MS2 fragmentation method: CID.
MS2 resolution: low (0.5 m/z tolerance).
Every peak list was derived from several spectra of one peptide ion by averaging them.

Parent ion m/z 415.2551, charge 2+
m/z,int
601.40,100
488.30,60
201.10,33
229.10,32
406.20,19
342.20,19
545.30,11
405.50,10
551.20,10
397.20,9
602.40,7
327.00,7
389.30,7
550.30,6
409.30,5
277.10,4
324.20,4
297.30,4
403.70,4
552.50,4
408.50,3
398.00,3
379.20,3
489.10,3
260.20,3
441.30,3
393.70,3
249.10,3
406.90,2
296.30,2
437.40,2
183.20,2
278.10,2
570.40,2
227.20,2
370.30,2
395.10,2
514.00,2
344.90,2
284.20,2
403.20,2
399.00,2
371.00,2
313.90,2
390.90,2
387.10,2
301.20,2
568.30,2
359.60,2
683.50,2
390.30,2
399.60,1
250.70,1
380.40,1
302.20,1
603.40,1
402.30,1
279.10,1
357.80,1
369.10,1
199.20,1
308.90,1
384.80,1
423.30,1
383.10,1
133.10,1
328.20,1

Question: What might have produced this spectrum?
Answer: DLIVELK
Confidence in the match: firm
Close rivals: nothing close

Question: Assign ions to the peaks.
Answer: 201.10 = a2; 229.10 = b2; 260.20 = y2; 324.20 = b3-H2O; 342.20 = b3; 389.30 = y3; 390.30 = y3 M+1; 406.20 = parent-H2O(2+); 441.30 = b4; 488.30 = y4; 489.10 = y4 M+1; 570.40 = b5; 601.40 = y5; 602.40 = y5 M+1

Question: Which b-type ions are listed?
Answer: b2, b3, b4 and b5.

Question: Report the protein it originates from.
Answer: DNA topoisomerase 2 (top2, P08096), residues 1101 to 1107.